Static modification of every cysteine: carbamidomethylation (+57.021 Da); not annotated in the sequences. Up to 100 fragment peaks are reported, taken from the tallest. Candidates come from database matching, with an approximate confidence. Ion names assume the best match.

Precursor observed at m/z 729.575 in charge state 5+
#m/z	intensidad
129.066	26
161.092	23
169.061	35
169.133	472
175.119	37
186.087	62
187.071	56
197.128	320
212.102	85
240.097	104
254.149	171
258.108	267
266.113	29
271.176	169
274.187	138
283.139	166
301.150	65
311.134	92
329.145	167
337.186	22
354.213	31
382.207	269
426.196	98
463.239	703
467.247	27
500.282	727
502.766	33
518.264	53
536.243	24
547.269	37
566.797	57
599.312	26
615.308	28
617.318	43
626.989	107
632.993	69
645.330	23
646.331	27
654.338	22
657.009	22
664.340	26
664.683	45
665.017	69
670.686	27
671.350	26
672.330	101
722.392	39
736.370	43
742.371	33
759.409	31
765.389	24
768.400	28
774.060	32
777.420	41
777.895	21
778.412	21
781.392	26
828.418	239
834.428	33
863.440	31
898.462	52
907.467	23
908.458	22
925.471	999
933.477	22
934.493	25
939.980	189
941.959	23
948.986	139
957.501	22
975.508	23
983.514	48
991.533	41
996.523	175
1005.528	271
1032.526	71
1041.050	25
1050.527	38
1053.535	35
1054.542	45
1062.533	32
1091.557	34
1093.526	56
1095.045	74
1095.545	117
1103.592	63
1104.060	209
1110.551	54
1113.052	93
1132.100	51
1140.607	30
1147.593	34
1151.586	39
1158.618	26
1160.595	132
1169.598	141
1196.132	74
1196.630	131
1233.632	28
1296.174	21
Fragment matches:
129.07: internal GA
169.06: b2-H2O
169.13: internal PV-CO
175.12: y1
186.09: internal NA
187.07: b2
197.13: internal PV
212.10: internal PN
240.10: b3-H2O
254.15: internal PVG
258.11: b3
274.19: y2
283.14: internal APN
301.15: a4
311.13: b4-H2O
329.15: b4
382.21: internal PVGQ
426.20: b5
463.24: y9^2+
500.28: y4
518.26: y10-H2O^2+
536.24: b7-H2O
547.27: y11-NH3^2+
615.31: y5
645.33: y13-NH3^2+
672.33: y6
742.37: b24^3+
781.39: b9
828.42: y8
907.47: y9-H2O
925.47: y9
941.96: b20^2+
1032.53: b12-H2O
1050.53: b12
1053.54: y10
1054.54: y32^3+
1062.53: b23^2+
1093.53: y11-NH3
1110.55: y11
1113.05: b24^2+
1147.59: b13
1160.60: b25-H2O^2+
1169.60: b25^2+
1296.17: b28^2+
Top hit: EGAAPGAARPTAPNAQTPSHLGATLPVGQPVGGDPEVR (prob. 0.99)
Calculated monoisotopic mass: 3642.8503 Da | Share of listed intensity explained: 67% | Cleavages seen: 21 of 37 | From protein: SHC-transforming protein 1 (SHC1, P29353) | Taxon: Homo sapiens | Precursor neutral mass: 3642.839 Da

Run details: The material is from Homo sapiens. The sample was digested using trypsin. Fragment ions were generated by HCD.